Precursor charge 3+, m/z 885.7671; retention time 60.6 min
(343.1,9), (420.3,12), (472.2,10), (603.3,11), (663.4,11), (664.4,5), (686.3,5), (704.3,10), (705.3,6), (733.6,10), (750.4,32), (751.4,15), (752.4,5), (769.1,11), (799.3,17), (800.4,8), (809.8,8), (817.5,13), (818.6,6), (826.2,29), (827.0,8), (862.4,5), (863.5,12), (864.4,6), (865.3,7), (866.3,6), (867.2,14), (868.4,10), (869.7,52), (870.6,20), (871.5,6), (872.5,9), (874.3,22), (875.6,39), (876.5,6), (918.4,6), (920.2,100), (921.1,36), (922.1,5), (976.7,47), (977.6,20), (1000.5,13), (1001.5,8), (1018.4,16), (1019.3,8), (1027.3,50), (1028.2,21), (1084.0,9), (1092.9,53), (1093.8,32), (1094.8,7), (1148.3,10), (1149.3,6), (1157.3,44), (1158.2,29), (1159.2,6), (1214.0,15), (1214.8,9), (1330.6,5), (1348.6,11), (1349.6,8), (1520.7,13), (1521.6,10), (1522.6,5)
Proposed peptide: NDLEMTITSNAGSVDVDGKDYAIVK [high, 99%]
Error: +1.9 ppm | Matched intensity: 50% | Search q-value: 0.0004 | Organism: Streptococcus agalactiae | Residues whose order the peaks leave open: N1-D2, G12-K25
Marked peaks: 343.1 (b3) | 472.2 (b4) | 603.3 (b5) | 686.3 (b6-H2O) | 704.3 (b6) | 705.3 (b6 isotope) | 733.6 (y14++) | 769.1 (y15++) | 799.3 (b7-H2O) | 809.8 (y23+++) | 826.2 (y16++) | 869.7 (y17++) | 875.6 (y8-H2O) | 918.4 (b8) | 920.2 (y18++) | 976.7 (y19++) | 1027.3 (y20++) | 1092.9 (y21++) | 1157.3 (y22++) | 1214.0 (y23++)

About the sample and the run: Species listed for the study: Streptococcus agalactiae FSL S3-026 and Streptococcus dysgalactiae subsp. equisimilis SK1249. Enzyme used for proteolysis: trypsin. Fragment masses are of low resolution, good to about 0.5 m/z.